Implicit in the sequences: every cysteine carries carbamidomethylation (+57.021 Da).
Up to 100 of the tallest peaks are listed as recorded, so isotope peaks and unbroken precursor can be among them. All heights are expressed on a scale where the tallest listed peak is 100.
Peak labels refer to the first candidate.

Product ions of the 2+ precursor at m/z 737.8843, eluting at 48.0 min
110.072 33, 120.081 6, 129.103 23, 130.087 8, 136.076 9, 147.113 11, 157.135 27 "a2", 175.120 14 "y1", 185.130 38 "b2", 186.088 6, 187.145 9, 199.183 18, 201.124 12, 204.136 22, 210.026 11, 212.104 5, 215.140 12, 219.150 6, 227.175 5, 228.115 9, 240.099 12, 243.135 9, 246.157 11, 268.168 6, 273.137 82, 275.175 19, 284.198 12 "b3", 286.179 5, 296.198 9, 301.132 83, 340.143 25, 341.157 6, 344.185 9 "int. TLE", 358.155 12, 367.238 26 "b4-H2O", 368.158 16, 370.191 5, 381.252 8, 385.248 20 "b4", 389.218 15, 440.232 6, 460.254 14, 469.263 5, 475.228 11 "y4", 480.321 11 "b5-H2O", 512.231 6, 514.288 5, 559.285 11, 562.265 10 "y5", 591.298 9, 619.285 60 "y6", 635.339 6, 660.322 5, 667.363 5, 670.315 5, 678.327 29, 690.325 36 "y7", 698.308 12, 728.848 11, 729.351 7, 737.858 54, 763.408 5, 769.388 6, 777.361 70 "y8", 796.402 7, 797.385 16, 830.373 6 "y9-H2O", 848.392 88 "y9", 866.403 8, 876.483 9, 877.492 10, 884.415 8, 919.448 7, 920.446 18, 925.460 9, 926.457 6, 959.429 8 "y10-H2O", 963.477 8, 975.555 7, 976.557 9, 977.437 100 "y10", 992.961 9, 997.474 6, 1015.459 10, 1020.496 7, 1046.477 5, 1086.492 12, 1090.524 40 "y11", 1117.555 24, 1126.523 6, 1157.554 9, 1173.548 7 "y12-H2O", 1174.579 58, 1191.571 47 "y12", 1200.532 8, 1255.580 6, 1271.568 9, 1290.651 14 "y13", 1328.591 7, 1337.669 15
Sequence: AIVTLEASAGSGNER
Estimated confidence: 0.99
Elemental formula: C60H103N19O24
Mass error: +7.9 ppm
Share of listed intensity explained: 38%
Backbone bonds with an ion: 11 of 14
Neutral mass: 1473.754 Da
Order taken from the database: A1-I2, G12-E14
Likely co-fragmented peptide: HYGPGWVSMANAGK/2 at m/z 737.85, with 147.113 y1 | 204.136 y2 | 275.175 y3 | 301.132 b2 | 358.155 b3 | 389.218 y4 | 460.254 y5 | 512.231 b5 | 591.298 y6 | 678.327 y7 | 698.308 b6 | 797.385 b7 | 884.415 b8 | 963.477 y9 | 1015.459 b9 | 1020.496 y10 | 1086.492 b10 | 1117.555 y11 | 1174.579 y12 | 1200.532 b11 | 1271.568 b12 | 1328.591 b13

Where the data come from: Proteins were subjected to digestion with trypsin. The fragmentation method was HCD, and the measurements were made on Orbitrap Fusion Lumos.